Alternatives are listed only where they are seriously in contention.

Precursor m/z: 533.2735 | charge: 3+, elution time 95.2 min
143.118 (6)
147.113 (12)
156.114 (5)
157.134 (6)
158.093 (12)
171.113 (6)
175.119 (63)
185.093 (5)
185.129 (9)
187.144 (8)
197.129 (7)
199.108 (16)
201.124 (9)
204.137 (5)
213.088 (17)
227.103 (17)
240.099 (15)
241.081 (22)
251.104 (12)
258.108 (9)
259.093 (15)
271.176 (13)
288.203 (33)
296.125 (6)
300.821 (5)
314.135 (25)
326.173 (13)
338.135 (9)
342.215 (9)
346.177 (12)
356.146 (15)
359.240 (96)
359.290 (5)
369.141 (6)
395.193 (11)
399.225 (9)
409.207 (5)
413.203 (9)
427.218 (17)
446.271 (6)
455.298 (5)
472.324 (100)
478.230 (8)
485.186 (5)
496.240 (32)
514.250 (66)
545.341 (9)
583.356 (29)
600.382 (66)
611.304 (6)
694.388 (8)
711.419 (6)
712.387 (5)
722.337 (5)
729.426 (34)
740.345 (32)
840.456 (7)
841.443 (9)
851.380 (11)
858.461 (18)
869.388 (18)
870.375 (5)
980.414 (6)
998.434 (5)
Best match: TPDLSPEEEQLALR
Probability: 95%
Molecular formula: C68H112N18O26
Precursor error: -0.5 ppm
Cleavages seen: 12 of 13
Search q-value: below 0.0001
From protein: Urocanate hydratase (Uroc1, D3ZIC2)
Position in protein: 33-46
Observed mass: 1596.799 Da
Order taken from the database: T1-P2
Marked peaks: {"y(4)": 472.324, "y(3)": 359.240, "y(5)": 600.382, "b(5)": 514.250, "y(1)": 175.119, "y(6)": 729.426, "y(2)": 288.203, "b(7)": 740.345, "b(5)-H2O": 496.240, "y(5)-NH3": 583.356, "b(3)": 314.135, "int. EE-H2O": 241.081, "y(7)": 858.461, "b(8)": 869.388, "int. PD": 213.088, "b(4)": 427.218, "int. PE": 227.103, "b(2)": 199.108, "int. EQ-H2O": 240.099, "int. EE": 259.093, "int. PEE": 356.146, "y(2)-NH3": 271.176, "int. PDL": 326.173, "y(1)-NH3": 158.093, "b(8)-H2O": 851.380, "y(7)-NH3": 841.443, "int. PEE-H2O": 338.135, "y(3)-NH3": 342.215, "int. LS": 201.124, "int. EQ": 258.108, "a(4)": 399.225, "int. LA": 185.129, "int. PDLS": 413.203, "y(7)-H2O": 840.456, "b(9)-H2O": 980.414, "a(2)": 171.113, "int. LA-CO": 157.134, "y(6)-H2O": 711.419, "b(6)": 611.304, "b(3)-H2O": 296.125, "b(9)": 998.434, "int. PEEE": 485.186, "int. SP": 185.093, "b(7)-H2O": 722.337, "b(4)-H2O": 409.207, "y(4)-NH3": 455.298}

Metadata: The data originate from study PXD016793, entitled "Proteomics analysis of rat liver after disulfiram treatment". The sample material stems from Rattus norvegicus. Proteolytic enzyme: trypsin. How were the spectra acquired? On Q Exactive, using HCD.